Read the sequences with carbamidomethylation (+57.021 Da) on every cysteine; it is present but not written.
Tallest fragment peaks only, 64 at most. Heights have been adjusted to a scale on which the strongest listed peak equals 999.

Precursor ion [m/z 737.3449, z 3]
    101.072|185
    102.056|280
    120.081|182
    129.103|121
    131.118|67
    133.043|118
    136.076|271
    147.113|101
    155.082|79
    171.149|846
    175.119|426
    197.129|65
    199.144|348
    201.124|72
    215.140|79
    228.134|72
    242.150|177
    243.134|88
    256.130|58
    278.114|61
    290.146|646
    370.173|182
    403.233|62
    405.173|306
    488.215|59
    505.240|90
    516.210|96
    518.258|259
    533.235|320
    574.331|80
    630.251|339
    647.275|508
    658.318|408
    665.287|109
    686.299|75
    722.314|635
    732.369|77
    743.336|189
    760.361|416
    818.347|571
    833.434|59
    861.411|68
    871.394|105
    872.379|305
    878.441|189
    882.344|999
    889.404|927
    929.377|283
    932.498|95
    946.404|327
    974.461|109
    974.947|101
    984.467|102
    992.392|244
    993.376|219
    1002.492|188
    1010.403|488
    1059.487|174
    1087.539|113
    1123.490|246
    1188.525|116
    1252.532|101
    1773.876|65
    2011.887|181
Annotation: imm. Q at 101.07; imm. E at 102.06; imm. C(cam) at 133.04; imm. Y at 136.08; internal PG at 155.08; a2 at 171.15; y1 at 175.12; internal VP at 197.13; b2 at 199.14; internal LE-CO at 215.14; internal NL at 228.13; internal IQ at 242.15; internal LE at 243.13; internal PGT at 256.13; internal NY at 278.11; y2 at 290.15; internal PGTN at 370.17; y3 at 405.17; internal NYNL at 505.24; y4 at 518.26; internal PGTNY at 533.24; internal PGTNYN at 647.28; y6-CH4SO at 658.32; y5 at 665.29; y6 at 722.31; y7-CH4SO at 818.35; y7 at 882.34; y8-CH4SO at 946.40; y8-H2O at 992.39; y8-NH3 at 993.38; y8 at 1010.40; y9-CH4SO at 1059.49; b10 at 1087.54; y9 at 1123.49; y10-CH4SO at 1188.53; y10 at 1252.53; y17 at 2011.89
Matches:
* VVPGTNYNLEIQCGM[Oxidation]IDDR	near certain
Mods: oxidation on M15
Monoisotopic mass: 2209.0144 Da
Precursor mass error: -0.7 ppm
Matched intensity: 70%
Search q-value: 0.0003
Protein: Sodium stibogluconate resistance protein (Tb07.27E10.660, Q57ZF5)
Protein positions: 374-392
Taxon: Trypanosoma brucei
Observed mass: 2209.013 Da
Stretches of unproven order: P3-L9

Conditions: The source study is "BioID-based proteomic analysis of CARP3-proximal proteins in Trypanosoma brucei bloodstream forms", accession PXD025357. In terms of species, the sample is from Trypanosoma brucei. The sample: material: cells; time: bloodstream form. The enzyme used for digestion was trypsin. Instrument used: Q Exactive. Charge deconvolution was applied to those fragments whose charge was readable.